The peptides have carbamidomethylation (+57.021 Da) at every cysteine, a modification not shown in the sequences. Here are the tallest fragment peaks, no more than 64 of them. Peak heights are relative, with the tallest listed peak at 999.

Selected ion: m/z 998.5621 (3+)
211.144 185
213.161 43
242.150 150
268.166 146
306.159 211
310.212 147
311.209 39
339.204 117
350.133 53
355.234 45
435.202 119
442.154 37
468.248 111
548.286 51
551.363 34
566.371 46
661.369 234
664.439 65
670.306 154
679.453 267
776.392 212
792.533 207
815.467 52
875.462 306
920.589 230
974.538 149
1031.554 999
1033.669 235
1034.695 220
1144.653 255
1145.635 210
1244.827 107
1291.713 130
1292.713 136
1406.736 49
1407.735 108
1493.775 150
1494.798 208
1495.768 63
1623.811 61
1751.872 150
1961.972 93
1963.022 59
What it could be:
1. LGAKPLVIQLPIGAESDFIGVVDLIEMR (prob. 99%)
Precursor mass error: -0.9 ppm
Matched intensity: 75%
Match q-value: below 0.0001
Fragment matches:
mz,ion
1031.554,y9
875.462,y7
679.453,b7
1144.653,y10
1033.669,b10
661.369,y5
920.589,b9
776.392,y6
306.159,y2
792.533,b8
211.144,PL internal
242.150,b3
1493.775,y13
974.538,y8
310.212,PLV internal
268.166,PIG internal
1292.713,y11+i
1291.713,y11
435.202,y3
339.204,QLP internal
468.248,PIGAE internal
664.439,PLVIQL internal
350.133,SDF internal
548.286,y4
1406.736,y12
355.234,IQL internal
213.161,LV internal

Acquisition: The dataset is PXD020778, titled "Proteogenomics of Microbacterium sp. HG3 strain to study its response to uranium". Sampled organism(s): Microbacterium sp. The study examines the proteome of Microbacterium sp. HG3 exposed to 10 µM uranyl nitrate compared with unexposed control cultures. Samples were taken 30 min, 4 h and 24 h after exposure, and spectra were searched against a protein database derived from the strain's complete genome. Experimental condition: strain: HG3. Digestion protease: trypsin. Spectra from Q Exactive HF.